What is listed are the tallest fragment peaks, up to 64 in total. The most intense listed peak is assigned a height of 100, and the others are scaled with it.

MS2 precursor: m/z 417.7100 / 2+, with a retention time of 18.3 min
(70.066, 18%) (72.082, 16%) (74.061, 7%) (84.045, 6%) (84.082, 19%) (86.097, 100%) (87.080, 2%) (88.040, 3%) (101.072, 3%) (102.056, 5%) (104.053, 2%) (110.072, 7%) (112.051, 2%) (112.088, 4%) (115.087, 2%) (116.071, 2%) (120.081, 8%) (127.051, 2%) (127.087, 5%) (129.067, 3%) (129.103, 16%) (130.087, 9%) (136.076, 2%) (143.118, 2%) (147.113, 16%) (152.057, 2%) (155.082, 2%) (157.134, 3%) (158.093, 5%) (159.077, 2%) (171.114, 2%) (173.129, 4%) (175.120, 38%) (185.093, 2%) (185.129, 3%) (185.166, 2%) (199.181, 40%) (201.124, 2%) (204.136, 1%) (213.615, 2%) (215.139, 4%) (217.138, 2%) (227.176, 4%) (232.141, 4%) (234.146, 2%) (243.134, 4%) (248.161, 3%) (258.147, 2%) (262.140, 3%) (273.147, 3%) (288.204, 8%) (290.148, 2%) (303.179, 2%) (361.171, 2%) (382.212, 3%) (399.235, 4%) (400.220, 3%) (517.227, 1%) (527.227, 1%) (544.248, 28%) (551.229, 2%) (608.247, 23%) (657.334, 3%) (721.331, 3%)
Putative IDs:
1. LIGNM(ox)DR | probable
Modified residues: oxidation on M5
Theoretical neutral mass: 833.4065 Da
Explained intensity: 54%
Cleavages seen: 5 of 6
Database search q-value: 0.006
Fragment assignments:
Imm-L/I 86.097
Imm-D 88.040
Imm-M 104.053
Imm-R-NH3 112.088
IG-CO internal 143.118
y1-NH3 158.093
IG internal 171.114
y1 175.120
a2 199.181
b2 227.176
y2 290.148
y6 2+ 361.171
y5-CH4SO 544.248
y4 551.229
y5 608.247
y6-CH4SO 657.334
y6 721.331

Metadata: The sample comes from Homo sapiens. The study maps proteins released by human myeloid cells undergoing TNF-induced apoptosis or necroptosis using label-free proteomics in time-course experiments. These runs are total proteomes of cells treated with vehicle, a caspase inhibitor, or TNF plus a SMAC mimetic for 1 to 7 hours. Experimental condition: time: 7 h; method: label-free. Protease used: trypsin. Note that fragmentation was by HCD.